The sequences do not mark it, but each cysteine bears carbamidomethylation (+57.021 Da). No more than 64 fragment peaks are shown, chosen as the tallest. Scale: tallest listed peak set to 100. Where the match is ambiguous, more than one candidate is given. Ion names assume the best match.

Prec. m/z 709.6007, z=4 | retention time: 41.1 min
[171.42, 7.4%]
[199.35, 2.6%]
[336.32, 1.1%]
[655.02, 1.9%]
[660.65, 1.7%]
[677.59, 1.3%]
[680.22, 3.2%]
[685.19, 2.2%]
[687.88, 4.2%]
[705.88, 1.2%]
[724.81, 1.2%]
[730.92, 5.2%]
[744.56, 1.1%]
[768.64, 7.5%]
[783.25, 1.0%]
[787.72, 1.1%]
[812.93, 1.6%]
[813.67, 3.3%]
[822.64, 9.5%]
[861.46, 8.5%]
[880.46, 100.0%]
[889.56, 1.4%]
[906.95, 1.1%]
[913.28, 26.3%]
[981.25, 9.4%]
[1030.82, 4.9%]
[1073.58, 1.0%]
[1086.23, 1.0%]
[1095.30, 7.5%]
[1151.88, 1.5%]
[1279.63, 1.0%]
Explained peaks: y7 861.46 | y11 2+ 680.22 | y16 2+ 981.25 | y17 2+ +V 1030.82 | y18 2+ +E 1095.30 | y20 3+ +YI 822.64 | b2 +VV 199.35
Best hit: VVGDYIEVHAKHEERPDEHGYISR
Posterior probability: 90%
Mods: none; Elemental formula: C124H187N37O40; Theoretical neutral mass: 2834.3736 Da; Error: +0.0 ppm; Intensity explained: 21%; Cleavages seen: 7 of 23; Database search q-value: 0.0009; Source protein: Heat shock protein beta-6 (HSPB6, A0A6J0VBQ9); Residues: 92-115; Neutral mass: 2834.374 Da; Residues whose order the peaks leave open: G3-D4, Y5-I6, H9-E13, E14-D17, E18-R24

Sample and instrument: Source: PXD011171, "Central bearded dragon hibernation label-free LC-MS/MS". Sample from Pogona vitticeps. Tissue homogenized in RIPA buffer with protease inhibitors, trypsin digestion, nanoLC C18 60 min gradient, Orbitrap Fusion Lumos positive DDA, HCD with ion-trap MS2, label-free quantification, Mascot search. Peptides were generated by digestion with trypsin. Data were collected on Orbitrap Fusion Lumos. Low-resolution MS/MS; allow 0.5 m/z on fragment masses.